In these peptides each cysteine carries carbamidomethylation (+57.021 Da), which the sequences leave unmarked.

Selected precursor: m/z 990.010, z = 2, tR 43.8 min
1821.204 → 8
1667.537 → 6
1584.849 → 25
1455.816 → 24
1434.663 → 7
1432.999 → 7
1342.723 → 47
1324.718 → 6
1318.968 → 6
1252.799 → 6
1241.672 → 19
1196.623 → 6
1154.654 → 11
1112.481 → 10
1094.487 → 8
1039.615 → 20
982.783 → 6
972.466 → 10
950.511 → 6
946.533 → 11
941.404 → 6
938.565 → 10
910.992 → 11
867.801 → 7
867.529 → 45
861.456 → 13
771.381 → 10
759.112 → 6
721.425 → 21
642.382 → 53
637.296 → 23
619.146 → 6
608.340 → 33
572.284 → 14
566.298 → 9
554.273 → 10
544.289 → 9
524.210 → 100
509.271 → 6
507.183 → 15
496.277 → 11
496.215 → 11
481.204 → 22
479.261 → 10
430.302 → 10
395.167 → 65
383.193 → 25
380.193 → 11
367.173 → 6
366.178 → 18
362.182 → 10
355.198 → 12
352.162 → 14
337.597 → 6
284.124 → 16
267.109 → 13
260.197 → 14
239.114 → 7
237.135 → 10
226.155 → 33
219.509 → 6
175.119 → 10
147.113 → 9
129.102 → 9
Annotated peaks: 147.113 is y1; 260.197 is y2; 430.302 is y4; 642.382 is y6; 867.529 is y8; 938.565 is y9; 1039.615 is y10; 1241.672 is y12; 1342.723 is y13; 1455.816 is y14; 1584.849 is y15; 861.456 is y16++; 910.992 is y17++; 395.167 is b3; 524.210 is b4; 637.296 is b5; 1112.481 is b10; 129.102 is y1-H2O; 1324.718 is y13-H2O; 367.173 is a3; 496.215 is a4; 226.155 is int. PK; 237.135 is int. VH; 239.114 is int. HE-CO; 267.109 is int. HE; 284.124 is int. PDA; 362.182 is int. HEI-H2O; 366.178 is int. VHE; 380.193 is int. HEI; 383.193 is int. PDAV; 479.261 is int. VHEI; 496.277 is int. PDAVL; 509.271 is int. PKPDA; 608.340 is int. PKPDAV
Best candidate: [Carbamyl]-DVHEITSDTAPKPDAVLK
Reliability: 99%
Molecular formula: C85H139N23O31
Monoisotopic mass: 1978.0007 Da
Share of listed intensity explained: 72%
Backbone bonds with an ion: 13 of 17
Stretches of unproven order: S7-D8, P11-K12, P13-D14, A15-V16

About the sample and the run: Taxon: Homo sapiens. The digestion used trypsin. Precursor fragmentation: HCD.